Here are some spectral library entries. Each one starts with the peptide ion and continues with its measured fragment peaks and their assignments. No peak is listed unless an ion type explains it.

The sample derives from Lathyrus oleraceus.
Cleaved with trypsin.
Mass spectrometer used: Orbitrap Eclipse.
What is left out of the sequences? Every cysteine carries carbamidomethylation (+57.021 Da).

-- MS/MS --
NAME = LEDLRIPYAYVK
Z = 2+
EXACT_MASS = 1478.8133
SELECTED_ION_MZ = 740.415
No. peak_mz rel_int label
1 102.055 4 imm E
2 129.102 29 y1-H2O
3 130.086 29 y1-NH3
4 136.075 63 imm Y
5 147.112 44 y1
6 215.139 18 a2
7 228.170 5 y2-H2O
8 243.135 13 b2
9 246.181 42 y2
10 340.154 5 b3-H2O
11 358.161 38 b3
12 409.245 18 y3
13 480.284 8 y4
14 500.778 5 b8^2+
15 536.298 19 b9^2+
16 561.838 58 y9^2+
17 610.325 5 b5-NH3
18 617.828 11 b10^2+
19 619.350 16 y10^2+
20 627.348 22 b5
21 1000.545 20 b8
22 1043.594 20 a9
23 1071.585 100 b9
24 1206.660 24 a10
25 1234.649 96 b10
26 1237.696 7 y10
27 1305.724 22 a11
28 1333.720 34 b11
Estimated confidence: 0.99

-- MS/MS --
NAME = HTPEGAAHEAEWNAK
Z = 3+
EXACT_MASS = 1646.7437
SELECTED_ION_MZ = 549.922
No. peak_mz rel_int label
1 110.071 100 imm H
2 129.102 48 y1-H2O
3 130.086 22 y1-NH3
4 147.113 26 y1
5 159.091 12 imm W
6 173.092 12 int(EA-CO)
7 199.109 8 int(TP)
8 200.138 6 y2-H2O
9 201.086 8 int(EA)
10 201.122 11 y2-NH3
11 211.119 16 a2
12 218.150 21 y2
13 221.104 5 b2-H2O
14 227.102 8 int(PE)
15 239.114 72 b2
16 284.126 8 int(PEG)
17 332.194 11 y3
18 355.161 6 int(PEGA)
19 392.182 17 b8-H2O^2+
20 401.188 8 b8^2+
21 426.198 7 int(PEGAA)
22 456.703 12 b9-H2O^2+
23 492.222 8 b10-H2O^2+
24 492.732 20 y8^2+
25 501.226 5 b10^2+
26 518.271 14 y4
27 543.921 47 p-H2O^3+
28 556.746 19 b11-H2O^2+
29 563.259 8 int(PEGAAH)
30 565.746 9 b11^2+
31 592.279 17 y11^2+
32 646.297 30 b7-H2O
33 649.784 9 b12-H2O^2+
34 656.799 6 y12^2+
35 664.306 19 b7
36 696.319 7 y13-H2O^2+
37 705.333 69 y13^2+
38 718.354 32 y6
39 755.852 13 y14^2+
40 830.377 6 y7-NH3
41 847.396 36 y7
42 967.435 5 y8-NH3
43 984.449 16 y8
44 1055.479 11 y9
45 1183.554 10 y11
Estimated confidence: 0.99